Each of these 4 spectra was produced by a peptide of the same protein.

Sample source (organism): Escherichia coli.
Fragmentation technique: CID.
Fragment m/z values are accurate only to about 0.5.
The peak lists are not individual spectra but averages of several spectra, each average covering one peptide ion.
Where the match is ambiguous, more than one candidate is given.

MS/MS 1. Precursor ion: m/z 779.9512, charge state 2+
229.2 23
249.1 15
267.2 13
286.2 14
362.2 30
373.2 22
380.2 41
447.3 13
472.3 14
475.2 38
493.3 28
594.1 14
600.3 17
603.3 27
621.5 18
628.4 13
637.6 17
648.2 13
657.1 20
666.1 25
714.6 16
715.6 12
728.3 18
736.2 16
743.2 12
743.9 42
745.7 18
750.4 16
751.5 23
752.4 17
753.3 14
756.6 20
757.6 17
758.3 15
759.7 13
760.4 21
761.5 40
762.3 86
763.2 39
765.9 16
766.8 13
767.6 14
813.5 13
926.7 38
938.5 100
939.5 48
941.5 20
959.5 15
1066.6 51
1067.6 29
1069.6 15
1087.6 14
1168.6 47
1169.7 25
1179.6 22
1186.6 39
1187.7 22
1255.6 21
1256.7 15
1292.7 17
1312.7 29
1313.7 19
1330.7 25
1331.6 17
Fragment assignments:
y2: 229.2
b2-H2O: 249.1
b2: 267.2
y3: 286.2
b3-H2O: 362.2
y4: 373.2
b3: 380.2
y5: 472.3
b4-H2O: 475.2
b4: 493.3
y6: 600.3
b5-H2O: 603.3
y7: 728.3
b7-H2O: 813.5
y9: 938.5
y9 isotope: 939.5
b8-H2O: 941.5
b8: 959.5
y10: 1066.6
y10 isotope: 1067.6
b9-H2O: 1069.6
b9: 1087.6
b10-H2O: 1168.6
b10-H2O isotope: 1169.7
y11: 1179.6
b10: 1186.6
b10 isotope: 1187.7
b11-H2O: 1255.6
y12: 1292.7
b12-H2O: 1312.7
b12: 1330.7
b12 isotope: 1331.6
Top candidate: EHLLKPLQQVSGPL, 99%

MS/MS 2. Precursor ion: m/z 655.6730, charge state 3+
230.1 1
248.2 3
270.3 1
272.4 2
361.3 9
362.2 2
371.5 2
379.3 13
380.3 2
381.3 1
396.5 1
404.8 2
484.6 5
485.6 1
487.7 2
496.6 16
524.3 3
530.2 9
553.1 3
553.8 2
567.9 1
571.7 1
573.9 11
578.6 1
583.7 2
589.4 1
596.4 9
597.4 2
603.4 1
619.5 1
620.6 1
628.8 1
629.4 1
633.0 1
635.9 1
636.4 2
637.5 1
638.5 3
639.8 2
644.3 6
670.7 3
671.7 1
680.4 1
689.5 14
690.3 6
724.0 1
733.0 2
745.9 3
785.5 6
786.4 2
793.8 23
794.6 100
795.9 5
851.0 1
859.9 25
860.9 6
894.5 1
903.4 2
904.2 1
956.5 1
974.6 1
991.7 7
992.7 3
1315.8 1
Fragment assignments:
b2: 248.2
y2: 272.4
b3-H2O: 361.3
b3-H2O isotope: 362.2
y3: 371.5
b3: 379.3
b3 isotope: 380.3
y4: 484.6
y4 isotope: 485.6
y9 2+: 496.6
y10 2+: 553.1
y11 2+: 596.4
y6: 670.7
y6 isotope: 671.7
y14 2+: 745.9
y15 2+: 793.8
y16 2+: 859.9
y9: 991.7
y9 isotope: 992.7
Top candidate: C(+57.02)SMPIGQSLPSHSVIVPR, 99%

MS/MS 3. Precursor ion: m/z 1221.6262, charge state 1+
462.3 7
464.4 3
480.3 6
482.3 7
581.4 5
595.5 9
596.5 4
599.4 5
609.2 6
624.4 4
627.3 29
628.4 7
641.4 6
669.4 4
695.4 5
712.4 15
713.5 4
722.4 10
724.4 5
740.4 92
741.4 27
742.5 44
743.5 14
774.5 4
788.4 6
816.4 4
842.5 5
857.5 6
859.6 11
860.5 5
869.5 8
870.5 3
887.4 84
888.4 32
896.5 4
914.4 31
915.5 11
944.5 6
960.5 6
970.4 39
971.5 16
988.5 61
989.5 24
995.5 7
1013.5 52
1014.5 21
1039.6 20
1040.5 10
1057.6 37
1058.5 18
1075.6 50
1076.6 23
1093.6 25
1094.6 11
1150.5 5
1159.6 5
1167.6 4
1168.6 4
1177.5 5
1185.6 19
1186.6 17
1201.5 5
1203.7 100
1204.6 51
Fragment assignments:
y5: 595.5
y5 isotope: 596.5
b6: 627.3
b6 isotope: 628.4
a7: 712.4
b7-H2O: 722.4
b7: 740.4
b7 isotope: 741.4
y6: 742.5
y6 isotope: 743.5
y7: 857.5
b8: 887.4
b8 isotope: 888.4
y8: 914.4
y8 isotope: 915.5
b9-H2O: 970.4
b9-H2O isotope: 971.5
b9: 988.5
b9 isotope: 989.5
y9: 1013.5
y9 isotope: 1014.5
b10-H2O: 1057.6
b10-H2O isotope: 1058.5
b10: 1075.6
b10 isotope: 1076.6
p-H2O: 1203.7
Top candidate: AHVGDFIFTSK, 99%

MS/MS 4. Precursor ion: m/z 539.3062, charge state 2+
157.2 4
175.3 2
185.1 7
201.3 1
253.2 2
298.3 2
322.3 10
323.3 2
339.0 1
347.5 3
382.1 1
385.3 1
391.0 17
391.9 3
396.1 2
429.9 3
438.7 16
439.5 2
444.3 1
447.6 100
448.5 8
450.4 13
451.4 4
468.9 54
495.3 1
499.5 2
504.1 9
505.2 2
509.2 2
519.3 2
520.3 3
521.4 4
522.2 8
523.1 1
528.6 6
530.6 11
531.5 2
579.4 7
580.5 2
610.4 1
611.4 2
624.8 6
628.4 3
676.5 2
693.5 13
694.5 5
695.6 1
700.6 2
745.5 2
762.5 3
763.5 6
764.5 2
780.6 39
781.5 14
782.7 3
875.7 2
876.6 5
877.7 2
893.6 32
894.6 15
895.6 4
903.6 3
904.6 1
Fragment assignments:
y1: 175.3
b2: 185.1
y2: 322.3
b4: 385.3
y6 2+: 391.0
y7 2+: 447.6
y3: 450.4
y3 isotope: 451.4
y8 2+: 504.1
p-H2O 2+: 530.6
y4: 579.4
y4 isotope: 580.5
b6: 628.4
y5-NH3: 676.5
y5: 693.5
y5 isotope: 694.5
y6-H2O: 762.5
y6-NH3: 763.5
y6-NH3 isotope: 764.5
y6: 780.6
y6 isotope: 781.5
y7-NH3: 876.6
y7-NH3 isotope: 877.7
y7: 893.6
y7 isotope: 894.6
b8: 903.6
b8 isotope: 904.6
Top candidate: AILSNEKFR, 99%

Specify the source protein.
Beta sliding clamp (dnaN, P0A988).

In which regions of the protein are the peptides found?
EHLLKPLQQVSGPL (8-21), CSMPIGQSLPSHSVIVPR (180-197), AHVGDFIFTSK (225-235), AILSNEKFR (271-279).

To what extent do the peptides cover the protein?
Sequence coverage is 14% (52 of 366 residues).